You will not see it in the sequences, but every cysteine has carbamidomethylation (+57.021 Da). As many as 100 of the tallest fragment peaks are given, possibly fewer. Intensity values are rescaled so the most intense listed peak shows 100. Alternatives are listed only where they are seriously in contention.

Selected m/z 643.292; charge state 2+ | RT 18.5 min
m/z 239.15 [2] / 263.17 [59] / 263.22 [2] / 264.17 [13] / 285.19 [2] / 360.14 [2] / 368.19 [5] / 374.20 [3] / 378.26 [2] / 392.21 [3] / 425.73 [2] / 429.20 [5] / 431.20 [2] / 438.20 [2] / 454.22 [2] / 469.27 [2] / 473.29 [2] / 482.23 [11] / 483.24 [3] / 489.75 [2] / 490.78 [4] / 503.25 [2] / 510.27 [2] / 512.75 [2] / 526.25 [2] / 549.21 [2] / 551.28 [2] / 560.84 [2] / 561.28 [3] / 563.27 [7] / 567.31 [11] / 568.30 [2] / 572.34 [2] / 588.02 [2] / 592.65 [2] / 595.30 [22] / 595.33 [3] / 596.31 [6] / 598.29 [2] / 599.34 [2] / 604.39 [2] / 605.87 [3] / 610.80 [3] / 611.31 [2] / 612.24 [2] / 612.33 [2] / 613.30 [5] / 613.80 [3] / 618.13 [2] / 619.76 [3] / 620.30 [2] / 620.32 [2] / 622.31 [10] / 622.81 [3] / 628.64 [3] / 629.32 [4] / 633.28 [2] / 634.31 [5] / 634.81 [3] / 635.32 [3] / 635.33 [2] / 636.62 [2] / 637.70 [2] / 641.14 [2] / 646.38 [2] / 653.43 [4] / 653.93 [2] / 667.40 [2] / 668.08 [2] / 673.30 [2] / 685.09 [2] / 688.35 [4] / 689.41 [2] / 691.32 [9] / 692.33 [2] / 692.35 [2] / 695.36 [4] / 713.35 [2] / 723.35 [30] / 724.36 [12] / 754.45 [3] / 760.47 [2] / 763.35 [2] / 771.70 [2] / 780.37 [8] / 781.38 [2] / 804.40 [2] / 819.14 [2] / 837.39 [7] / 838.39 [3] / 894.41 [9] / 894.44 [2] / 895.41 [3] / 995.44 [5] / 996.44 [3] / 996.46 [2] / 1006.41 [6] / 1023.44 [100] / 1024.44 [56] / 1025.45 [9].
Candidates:
#1 THENIQGGGEPF 99%
Modified residues: none
Elemental formula: C55H80N16O20
Calculated mass: 1284.5735 Da
Share of listed intensity explained: 64%
Order not shown by the fragments: T1-E3, P11-F12
Fragment assignments:
263.17 → y2+
392.21 → y3+
563.27 → y6+
691.32 → y7+
368.19 → b3+
482.23 → b4+
595.30 → b5+
723.35 → b6+
780.37 → b7+
837.39 → b8+
894.41 → b9+
1023.44 → b10+
374.20 → y3-H2O+
763.35 → b7-NH3+
1006.41 → b10-NH3+
567.31 → a5+
695.36 → a6+
995.44 → a10+
483.24 → b4+ M+1
692.33 → y7+ M+1
724.36 → b6+ M+1
781.38 → b7+ M+1
838.39 → b8+ M+1
1024.44 → b10+ M+1

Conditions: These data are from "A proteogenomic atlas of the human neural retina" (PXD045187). Species sampled: Homo sapiens. Conditions of this sample: material: neural retina; clinical group: healthy (no visual impairment). Proteolysis: chymotrypsin. These spectra were measured on timsTOF Pro 2. Fragment masses are of low resolution, good to about 0.5 m/z.